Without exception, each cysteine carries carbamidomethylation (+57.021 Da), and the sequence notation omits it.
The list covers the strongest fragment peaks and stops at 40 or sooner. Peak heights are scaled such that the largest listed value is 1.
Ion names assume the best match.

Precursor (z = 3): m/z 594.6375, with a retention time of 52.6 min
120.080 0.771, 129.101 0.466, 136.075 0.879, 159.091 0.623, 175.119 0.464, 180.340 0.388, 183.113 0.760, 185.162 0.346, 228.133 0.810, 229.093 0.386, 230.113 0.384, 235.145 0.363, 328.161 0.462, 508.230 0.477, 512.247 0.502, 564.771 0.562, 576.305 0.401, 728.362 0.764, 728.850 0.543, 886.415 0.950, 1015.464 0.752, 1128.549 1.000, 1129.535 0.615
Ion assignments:
175.119 y1 +R
512.247 y4 +HAE
886.415 y7 +CIT
1015.464 y8 +E
508.230 y8^2
1128.549 y9 +L
564.771 y9^2
728.362 y12^2 +NNV
228.133 b2 +LN
229.093 int(NN)
328.161 int(NVN)
Candidates, best first:
1. LNVNNVLECITHAER | secure
Modified residues: only the fixed ones
Chemical formula: C74H124N24O25S
Monoisotopic mass: 1780.8890 Da
Mass error: +0.9 ppm
Explained intensity: 52%
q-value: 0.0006

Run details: This sample is of Caenorhabditis elegans origin. Recorded for this sample: material: embryos; treatment: heat stress (26 °C); extract: GFP-Trap immunoprecipitation. Enzymatic digestion was performed using trypsin. Note that the data were acquired on Orbitrap Exploris 480 with HCD fragmentation.